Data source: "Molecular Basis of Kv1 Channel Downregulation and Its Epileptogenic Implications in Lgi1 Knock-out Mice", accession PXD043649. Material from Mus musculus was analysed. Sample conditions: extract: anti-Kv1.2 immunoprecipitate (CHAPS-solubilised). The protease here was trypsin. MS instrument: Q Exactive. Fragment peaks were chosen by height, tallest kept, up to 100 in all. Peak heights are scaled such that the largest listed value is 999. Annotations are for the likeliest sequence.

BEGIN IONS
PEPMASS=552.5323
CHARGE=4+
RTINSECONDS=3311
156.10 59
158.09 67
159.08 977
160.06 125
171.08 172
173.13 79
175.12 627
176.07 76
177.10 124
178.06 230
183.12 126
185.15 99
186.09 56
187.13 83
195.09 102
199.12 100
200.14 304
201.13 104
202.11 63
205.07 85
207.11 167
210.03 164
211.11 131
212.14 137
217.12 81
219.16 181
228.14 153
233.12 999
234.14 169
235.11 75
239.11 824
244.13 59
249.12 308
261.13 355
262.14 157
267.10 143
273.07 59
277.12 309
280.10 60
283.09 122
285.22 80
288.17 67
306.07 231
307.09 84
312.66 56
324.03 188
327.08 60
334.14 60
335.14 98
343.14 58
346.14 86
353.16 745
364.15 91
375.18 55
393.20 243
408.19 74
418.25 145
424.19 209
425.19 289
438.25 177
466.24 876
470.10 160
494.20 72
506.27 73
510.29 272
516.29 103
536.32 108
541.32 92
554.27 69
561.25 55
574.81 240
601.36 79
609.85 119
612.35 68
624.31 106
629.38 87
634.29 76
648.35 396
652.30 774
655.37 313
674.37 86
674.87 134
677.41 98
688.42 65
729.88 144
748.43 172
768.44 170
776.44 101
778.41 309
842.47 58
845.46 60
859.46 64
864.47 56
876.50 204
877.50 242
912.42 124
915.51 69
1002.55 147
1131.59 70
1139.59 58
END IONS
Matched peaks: y1-NH3 at 158.09; y1 at 175.12; b2 at 239.11; b3-H2O at 335.14; internal-FES-H2O at 346.14; b3 at 353.16; internal-FES at 364.15; b6++ at 375.18; internal-PYF at 408.19; a4 at 438.25; b4 at 466.24; y8++ at 510.29; y4-NH3 at 541.32; y9++ at 574.81; a5 at 624.31; b5-H2O at 634.29; y10++ at 648.35; b5 at 652.30; y5-NH3 at 655.37; y11++ at 729.88; y6-NH3 at 768.44; y12++ at 778.41; b7 at 912.42; y7-NH3 at 915.51; y8-NH3 at 1002.55; y9-NH3 at 1131.59
Proposed peptide: THNLE[Carbamidomethyl]PYFESFINNLRR (high)
PTMs: carbamidomethylation on E5
Matched intensity: 39%
Backbone bonds with an ion: 9 of 16
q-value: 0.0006
From protein: Keratin, type II cytoskeletal 1 (KRT1, P04264)
Neutral mass: 2206.100 Da